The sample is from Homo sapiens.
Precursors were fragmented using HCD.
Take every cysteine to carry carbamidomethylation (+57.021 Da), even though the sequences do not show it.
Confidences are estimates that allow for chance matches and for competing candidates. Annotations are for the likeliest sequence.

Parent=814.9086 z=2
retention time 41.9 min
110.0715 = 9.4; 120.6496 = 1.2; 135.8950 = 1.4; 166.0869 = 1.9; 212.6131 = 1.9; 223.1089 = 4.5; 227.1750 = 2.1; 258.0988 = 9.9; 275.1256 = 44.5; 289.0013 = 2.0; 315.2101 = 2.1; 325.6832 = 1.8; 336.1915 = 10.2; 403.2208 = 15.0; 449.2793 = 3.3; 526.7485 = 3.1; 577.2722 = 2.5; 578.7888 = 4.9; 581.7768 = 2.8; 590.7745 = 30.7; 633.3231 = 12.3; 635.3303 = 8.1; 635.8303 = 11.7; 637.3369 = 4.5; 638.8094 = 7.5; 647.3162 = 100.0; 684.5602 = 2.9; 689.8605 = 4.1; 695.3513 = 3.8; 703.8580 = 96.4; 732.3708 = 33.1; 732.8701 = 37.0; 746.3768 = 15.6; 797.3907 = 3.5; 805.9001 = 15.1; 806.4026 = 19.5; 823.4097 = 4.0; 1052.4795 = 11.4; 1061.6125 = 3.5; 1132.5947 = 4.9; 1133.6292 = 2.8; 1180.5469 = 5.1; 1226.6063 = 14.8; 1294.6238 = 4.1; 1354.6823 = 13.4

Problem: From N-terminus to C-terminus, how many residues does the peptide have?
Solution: It contains 14 residues.

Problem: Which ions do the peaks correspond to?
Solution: 166.09 -> y1, 223.11 -> y2, 336.19 -> y3, 449.28 -> y4, 806.40 -> y8, 1226.61 -> y11, 1354.68 -> y12, 746.38 -> y13(2+), 275.13 -> b2, 403.22 -> b3, 637.34 -> b5, 823.41 -> b6, 1052.48 -> b8, 526.75 -> b8(2+), 1180.55 -> b10, 590.77 -> b10(2+), 647.32 -> b11(2+), 703.86 -> b12(2+), 732.37 -> b13(2+), 581.78 -> b10-H2O(2+), 638.81 -> b11-NH3(2+), 695.35 -> b12-NH3(2+), 805.90 -> prec-H2O(2+), 227.18 -> int. IL, 110.07 -> imm(H), 732.87 -> b13(2+) iso1

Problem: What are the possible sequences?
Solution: HHKPHWNDGAILGF, confident